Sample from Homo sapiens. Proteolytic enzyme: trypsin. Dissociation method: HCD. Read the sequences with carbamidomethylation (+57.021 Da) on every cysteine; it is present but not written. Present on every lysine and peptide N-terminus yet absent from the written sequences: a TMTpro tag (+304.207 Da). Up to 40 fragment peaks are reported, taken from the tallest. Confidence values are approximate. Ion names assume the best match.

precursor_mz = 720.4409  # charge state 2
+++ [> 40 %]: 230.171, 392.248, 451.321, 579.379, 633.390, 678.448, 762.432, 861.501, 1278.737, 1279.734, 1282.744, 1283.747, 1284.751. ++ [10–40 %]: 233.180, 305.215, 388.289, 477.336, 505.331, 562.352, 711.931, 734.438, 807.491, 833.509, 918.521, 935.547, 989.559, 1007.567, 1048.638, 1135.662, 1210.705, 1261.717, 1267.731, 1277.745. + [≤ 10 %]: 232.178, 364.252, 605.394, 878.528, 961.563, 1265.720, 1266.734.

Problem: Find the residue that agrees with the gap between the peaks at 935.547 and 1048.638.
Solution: The spacing comes out at 113.091. That corresponds to leucine or isoleucine (L/I), residue mass 113.084.

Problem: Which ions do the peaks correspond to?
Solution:
451.321  y1 +K
579.379  y2 +Q
678.448  y3 +V
807.491  y4 +E
935.547  y5 +Q
1048.638  y6 +I
392.248  b1 +S
505.331  b2 +I
633.390  b3 +Q
762.432  b4 +E
861.501  b5 +V
989.559  b6 +Q
562.352  y2-NH3
918.521  y5-NH3
364.252  a1
477.336  a2
605.394  a3
734.438  a4
833.509  a5
961.563  a6
711.931  precursor-NH3^2
305.215  tag ion

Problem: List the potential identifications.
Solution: SIQEVQK
Probability correct: 99%
Not ruled out: none found

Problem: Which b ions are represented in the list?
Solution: b1, b2, b3, b4, b5 and b6.

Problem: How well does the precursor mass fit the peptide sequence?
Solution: Compared with the calculated m/z (720.4393), the error amounts to +2.2 ppm.

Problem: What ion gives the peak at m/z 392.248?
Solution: The ion at m/z 392.248 is b1, corresponding to the first residue (S), charge 1+.